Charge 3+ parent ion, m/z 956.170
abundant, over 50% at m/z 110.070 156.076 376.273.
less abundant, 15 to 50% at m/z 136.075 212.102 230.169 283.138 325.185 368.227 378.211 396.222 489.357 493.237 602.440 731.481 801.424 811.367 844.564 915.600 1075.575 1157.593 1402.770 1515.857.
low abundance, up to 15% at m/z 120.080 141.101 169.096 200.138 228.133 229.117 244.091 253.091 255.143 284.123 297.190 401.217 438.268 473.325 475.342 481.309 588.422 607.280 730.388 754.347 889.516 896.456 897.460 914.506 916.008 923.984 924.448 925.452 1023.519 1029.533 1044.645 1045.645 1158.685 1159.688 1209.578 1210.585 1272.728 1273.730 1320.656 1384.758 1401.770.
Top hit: [+229.1629]-AEVSNAIDQYVTGTIGEGEDLVK[+229.1629]
Posterior probability: 99%
Could also be: -
Molecular formula: C119[13C]8H206N28[15N]2O44; Explained intensity: 23%; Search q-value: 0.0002; Stretches of unproven order: A1-N5, V11-I15, G16-E17, G18-D20
Peaks accounted for:
136.075: imm(Y)
230.169: whole tag
376.273: y1
475.342: y2
588.422: y3
730.388: b5
801.424: b6
889.516: y6
914.506: b7
1029.533: b8
1075.575: y8
1157.593: b9
1320.656: b10

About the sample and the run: Enzyme: trypsin. Ion dissociation was performed by HCD.